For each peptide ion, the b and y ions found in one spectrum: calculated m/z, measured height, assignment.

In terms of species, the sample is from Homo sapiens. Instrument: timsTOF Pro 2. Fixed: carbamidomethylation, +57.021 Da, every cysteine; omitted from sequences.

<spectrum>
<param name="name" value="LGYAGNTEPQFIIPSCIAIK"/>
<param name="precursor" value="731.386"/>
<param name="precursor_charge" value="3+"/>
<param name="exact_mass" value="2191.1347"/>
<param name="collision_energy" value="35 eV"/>
<mz>331.234 394.720 444.318 462.235 581.339 604.349 691.381 693.894 788.433 806.368 901.518 1014.602 1031.479 1161.670 1178.548 1291.632 1386.781</mz>
<abundance>81 41 30 38 40 27 52 27 100 11 85 26 74 22 35 13 25</abundance>
<ann>"y3" "y7²⁺" "y4" "b5" "y10²⁺" "y5" "y6" "y12²⁺" "y7" "b8" "y8" "y9" "b10" "y10" "b11" "b12" "y12"</ann>
</spectrum>

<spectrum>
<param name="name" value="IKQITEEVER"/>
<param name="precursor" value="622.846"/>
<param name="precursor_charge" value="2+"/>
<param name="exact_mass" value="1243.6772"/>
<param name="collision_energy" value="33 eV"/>
<mz>403.230 532.273 661.315 762.363 875.447 1003.505 1131.600</mz>
<abundance>100 34 31 34 93 51 40</abundance>
<ann>"y3" "y4" "y5" "y6" "y7" "y8" "y9"</ann>
</spectrum>

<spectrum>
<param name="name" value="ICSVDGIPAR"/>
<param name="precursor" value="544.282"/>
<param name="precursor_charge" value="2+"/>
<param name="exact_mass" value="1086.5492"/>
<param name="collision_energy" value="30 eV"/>
<mz>513.314 628.341 727.410 814.442 974.472</mz>
<abundance>100 43 70 75 100</abundance>
<ann>"y5" "y6" "y7" "y8" "y9"</ann>
</spectrum>